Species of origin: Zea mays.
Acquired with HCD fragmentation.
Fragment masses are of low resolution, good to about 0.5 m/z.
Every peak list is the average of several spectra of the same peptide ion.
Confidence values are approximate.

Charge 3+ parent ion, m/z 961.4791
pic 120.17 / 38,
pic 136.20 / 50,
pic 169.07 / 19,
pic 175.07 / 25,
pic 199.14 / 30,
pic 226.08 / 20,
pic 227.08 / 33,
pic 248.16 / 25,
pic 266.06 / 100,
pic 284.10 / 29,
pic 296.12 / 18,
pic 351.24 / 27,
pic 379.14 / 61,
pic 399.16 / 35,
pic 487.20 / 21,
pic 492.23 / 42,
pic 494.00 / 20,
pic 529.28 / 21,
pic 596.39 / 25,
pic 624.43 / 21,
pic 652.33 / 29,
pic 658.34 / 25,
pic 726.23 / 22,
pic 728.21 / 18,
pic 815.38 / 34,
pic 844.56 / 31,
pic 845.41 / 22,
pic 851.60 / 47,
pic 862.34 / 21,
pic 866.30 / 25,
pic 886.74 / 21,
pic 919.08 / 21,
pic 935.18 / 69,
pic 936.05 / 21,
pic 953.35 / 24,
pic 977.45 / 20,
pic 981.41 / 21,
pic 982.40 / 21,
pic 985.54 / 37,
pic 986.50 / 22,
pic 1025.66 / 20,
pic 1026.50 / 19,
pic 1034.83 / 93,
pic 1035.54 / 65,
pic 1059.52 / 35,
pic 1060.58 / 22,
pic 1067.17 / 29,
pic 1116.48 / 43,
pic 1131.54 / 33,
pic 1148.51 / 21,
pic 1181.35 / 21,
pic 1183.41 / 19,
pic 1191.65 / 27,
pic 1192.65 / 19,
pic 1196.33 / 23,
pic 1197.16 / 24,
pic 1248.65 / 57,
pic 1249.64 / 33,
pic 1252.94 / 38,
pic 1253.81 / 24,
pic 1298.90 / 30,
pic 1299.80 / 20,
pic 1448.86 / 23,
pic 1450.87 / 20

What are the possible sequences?
GAHLLC(cam)YPGAFNMTTGPLHWELLQR
Estimated confidence: very high, 99%

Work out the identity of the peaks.
175.07 y1+; 529.28 y4+; 658.34 y5+; 844.56 y6+; 981.41 y7+; 1191.65 y9+; 596.39 y9++; 1248.65 y10+; 1450.87 y12+; 726.23 y12++; 1034.83 y18++; 1116.48 y19++; 1196.33 y20++; 1252.94 y21++; 919.08 y23+++; 266.06 b3+; 379.14 b4+; 492.23 b5+; 652.33 b6+; 815.38 b7+; 1025.66 y18-H2O++; 248.16 b3-H2O+; 399.16 y3-NH3+ or b7-H2O++; 977.45 y17-NH3++ or y17-H2O++; 120.17 imm. F; 136.20 imm. Y; 1192.65 y9+ iso1; 1249.64 y10+ iso1

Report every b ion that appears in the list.
b3, b4, b5, b6 and b7.

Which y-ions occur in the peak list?
y1, y4, y5, y6, y7, y9, y10, y12, y18, y19, y20, y21 and y23.